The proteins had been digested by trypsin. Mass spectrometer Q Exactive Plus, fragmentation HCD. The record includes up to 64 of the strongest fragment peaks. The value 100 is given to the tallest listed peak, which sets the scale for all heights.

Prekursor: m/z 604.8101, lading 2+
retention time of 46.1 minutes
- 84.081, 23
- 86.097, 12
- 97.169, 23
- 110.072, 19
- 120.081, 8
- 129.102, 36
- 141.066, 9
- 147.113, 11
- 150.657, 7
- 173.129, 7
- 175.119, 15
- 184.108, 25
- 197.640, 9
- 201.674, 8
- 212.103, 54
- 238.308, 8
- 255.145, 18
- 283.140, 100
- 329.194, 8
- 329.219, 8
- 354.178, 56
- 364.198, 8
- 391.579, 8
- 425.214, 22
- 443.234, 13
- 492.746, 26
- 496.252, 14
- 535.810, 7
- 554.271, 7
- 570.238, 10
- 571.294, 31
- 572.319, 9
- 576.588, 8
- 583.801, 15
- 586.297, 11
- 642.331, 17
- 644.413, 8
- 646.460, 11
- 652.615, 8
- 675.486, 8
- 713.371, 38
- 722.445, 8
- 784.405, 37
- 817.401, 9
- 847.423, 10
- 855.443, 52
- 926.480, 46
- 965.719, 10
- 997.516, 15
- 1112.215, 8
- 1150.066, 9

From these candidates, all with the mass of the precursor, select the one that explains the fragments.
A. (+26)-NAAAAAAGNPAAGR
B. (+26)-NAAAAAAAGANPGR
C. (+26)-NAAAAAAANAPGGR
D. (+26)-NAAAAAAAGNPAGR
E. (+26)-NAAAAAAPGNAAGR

Chosen: B ((+26)-NAAAAAAAGANPGR). Matched fragment ions of the b and y series: 13 for A, 16 for B, 14 for C, 14 for D and 13 for E.

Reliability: probable, 90%
Peak annotations: b1 at 141.066 | y1 at 175.119 | a2 at 184.108 | b2 at 212.103 | a3 at 255.145 | b3 at 283.140 | y3 at 329.194 | b4 at 354.178 | b5 at 425.214 | y4 at 443.234 | b6 at 496.252 | y6-NH3 at 554.271 | y6 at 571.294 | y7 at 642.331 | y8 at 713.371 | y9 at 784.405 | y10 at 855.443 | y11 at 926.480 | y12 at 997.516